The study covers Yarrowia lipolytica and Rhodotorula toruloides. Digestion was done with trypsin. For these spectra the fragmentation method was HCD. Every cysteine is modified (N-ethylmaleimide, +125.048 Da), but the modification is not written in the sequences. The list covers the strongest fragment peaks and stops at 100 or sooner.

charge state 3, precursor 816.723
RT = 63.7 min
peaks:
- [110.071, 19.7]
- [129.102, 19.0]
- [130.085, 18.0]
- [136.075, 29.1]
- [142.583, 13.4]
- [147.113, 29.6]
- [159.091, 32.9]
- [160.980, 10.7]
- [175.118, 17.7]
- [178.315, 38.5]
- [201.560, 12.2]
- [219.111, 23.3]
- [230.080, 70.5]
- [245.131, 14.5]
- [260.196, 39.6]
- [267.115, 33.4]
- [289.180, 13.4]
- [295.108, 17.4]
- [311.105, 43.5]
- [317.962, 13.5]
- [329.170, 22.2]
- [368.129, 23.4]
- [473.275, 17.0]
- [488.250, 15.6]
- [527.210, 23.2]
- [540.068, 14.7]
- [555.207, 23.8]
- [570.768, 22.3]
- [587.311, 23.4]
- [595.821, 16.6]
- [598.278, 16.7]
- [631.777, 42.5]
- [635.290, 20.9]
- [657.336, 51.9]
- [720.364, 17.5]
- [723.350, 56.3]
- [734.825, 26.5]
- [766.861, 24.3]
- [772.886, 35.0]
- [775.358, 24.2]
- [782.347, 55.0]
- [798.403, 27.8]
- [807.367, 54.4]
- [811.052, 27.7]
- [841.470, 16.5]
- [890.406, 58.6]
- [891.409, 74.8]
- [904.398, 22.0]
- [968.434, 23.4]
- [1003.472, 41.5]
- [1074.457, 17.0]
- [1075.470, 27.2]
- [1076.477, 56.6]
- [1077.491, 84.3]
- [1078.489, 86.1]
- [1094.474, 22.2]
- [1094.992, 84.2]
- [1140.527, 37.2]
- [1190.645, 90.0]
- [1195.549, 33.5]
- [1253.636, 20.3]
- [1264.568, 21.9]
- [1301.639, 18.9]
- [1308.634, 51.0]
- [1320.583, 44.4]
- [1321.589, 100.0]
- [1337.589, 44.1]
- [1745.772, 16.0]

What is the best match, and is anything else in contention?
1. RFEAYDWQVLHVENGNDDLK - 99%

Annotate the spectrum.
ion	m/z
imm H	110.07
y1-H2O+	129.10
y1-NH3+	130.09
imm Y	136.08
y1+	147.11
imm W	159.09
y2+	260.20
y10++	570.77
b9++	598.28
b11++	723.35
b12++	772.89
y7+	775.36
b6+	782.35
precursor-NH3+++	811.05
y8+	904.40
b7+	968.43
y9+	1003.47
b18++	1094.99
y10+	1140.53
b9+	1195.55
b10+	1308.63
Probable co-eluting peptide: YM(+15.99)GWWGDMGGPTQK (2+, m/z 815.34): b2+ 311.11, b3+ 368.13, y4+ 473.28, y6+ 587.31, y9+ 890.41, y10+ 1076.48